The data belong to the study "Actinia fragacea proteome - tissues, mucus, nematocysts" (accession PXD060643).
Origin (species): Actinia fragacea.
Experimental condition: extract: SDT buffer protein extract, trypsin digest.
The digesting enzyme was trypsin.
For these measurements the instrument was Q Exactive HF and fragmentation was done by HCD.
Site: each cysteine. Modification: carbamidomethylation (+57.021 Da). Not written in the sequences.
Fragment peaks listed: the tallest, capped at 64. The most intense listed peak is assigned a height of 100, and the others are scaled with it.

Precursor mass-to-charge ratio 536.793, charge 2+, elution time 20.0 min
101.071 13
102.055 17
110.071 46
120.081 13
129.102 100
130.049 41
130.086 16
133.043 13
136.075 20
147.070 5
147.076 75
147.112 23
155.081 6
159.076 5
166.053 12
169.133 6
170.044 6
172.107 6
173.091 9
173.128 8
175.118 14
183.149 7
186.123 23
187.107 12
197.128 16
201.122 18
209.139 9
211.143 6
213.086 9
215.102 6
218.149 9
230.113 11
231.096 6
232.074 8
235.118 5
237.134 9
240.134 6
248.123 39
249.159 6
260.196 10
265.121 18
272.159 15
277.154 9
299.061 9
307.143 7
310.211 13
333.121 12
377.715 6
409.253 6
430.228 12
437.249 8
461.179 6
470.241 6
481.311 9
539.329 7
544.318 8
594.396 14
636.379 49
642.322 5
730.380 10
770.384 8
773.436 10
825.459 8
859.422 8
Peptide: VGKPVICATQ
Conf.: 99%
Mods: only the fixed ones
Matched intensity: 41%
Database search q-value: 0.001
Protein: Pyruvate kinase (LOC116300021, A0A6P8I9C5)
Protein positions: 318-327
Residues whose order the peaks leave open: V1-V5
Matched peaks:
y1: 147.08
y2: 248.12
b5: 481.31
b6: 594.40
b7++: 377.72
b8: 825.46
y1-NH3: 130.05
y2-H2O: 230.11
y2-NH3: 231.10
y4-H2O: 461.18
y7-H2O: 770.38
a2: 129.10
PVI internal: 310.21
CAT internal: 333.12
PVIC internal: 470.24
PVICAT internal: 642.32
Q immonium: 101.07
C(cam) immonium: 133.04